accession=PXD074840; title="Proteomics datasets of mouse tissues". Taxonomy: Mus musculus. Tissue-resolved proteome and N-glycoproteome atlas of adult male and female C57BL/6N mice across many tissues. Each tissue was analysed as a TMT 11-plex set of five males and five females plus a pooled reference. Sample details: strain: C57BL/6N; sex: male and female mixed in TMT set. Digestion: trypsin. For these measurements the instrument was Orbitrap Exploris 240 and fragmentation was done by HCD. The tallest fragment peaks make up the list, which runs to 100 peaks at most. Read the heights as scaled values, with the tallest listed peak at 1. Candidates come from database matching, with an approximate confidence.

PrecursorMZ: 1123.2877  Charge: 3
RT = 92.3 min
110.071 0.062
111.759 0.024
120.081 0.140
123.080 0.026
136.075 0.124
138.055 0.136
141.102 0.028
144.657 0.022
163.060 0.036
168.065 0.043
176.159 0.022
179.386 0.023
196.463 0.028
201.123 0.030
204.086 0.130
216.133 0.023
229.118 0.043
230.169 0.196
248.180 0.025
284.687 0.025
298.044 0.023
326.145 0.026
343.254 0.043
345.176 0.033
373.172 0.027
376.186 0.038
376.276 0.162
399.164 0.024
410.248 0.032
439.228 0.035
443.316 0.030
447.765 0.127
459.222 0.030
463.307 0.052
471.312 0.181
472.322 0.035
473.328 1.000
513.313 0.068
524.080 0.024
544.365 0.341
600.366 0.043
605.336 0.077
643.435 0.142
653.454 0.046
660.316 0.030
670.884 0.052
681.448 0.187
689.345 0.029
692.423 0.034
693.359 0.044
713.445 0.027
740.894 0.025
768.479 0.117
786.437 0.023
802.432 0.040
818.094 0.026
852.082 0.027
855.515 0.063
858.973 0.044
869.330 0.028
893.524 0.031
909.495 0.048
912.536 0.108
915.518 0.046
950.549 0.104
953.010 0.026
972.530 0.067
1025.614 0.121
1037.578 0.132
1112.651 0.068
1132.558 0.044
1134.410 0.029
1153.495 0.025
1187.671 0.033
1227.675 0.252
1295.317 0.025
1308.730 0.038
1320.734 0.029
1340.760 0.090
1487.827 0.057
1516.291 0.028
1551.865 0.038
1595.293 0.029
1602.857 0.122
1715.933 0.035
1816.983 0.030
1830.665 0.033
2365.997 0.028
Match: (+229.16)-LGAPISSGLSDLFDLTSGVGTLSGSYVAPK(+229.16) (99%)
Mods: a TMT 6/10/11-plex tag on the N-terminus and a TMT 6/10/11-plex tag on K30
Molecular formula: C146[13C]8H249N33[15N]2O48
Theoretical neutral mass: 3366.8328 Da
Source protein: AP-1 complex subunit beta-1 (Ap1b1, O35643)
Position in protein: 688-717
Protein's organism: Mus musculus
Measured neutral mass: 3366.841 Da
Peak labels: y2 at 473.33, y3 at 544.37, b11 at 1227.68, tag ion at 230.17, b5 at 681.45, b3 at 471.31, y1 at 376.28, y4 at 643.44, imm F at 120.08, y8 at 1037.58, imm Y at 136.08, b14 at 1602.86, b9 at 1025.61, b6 at 768.48, b8 at 912.54, y7 at 950.55, b12 at 1340.76, b10 at 1112.65, b7 at 855.52, b13 at 1487.83, a5 at 653.45, b1 at 343.25, internal-DL at 229.12, internal-DLF at 376.19, y14 at 1551.87, y11 at 1308.73, b15 at 1715.93, internal-ISSG at 345.18, y6 at 893.52, internal-IS at 201.12, a3 at 443.32, b16 at 1816.98, internal-GLSD at 373.17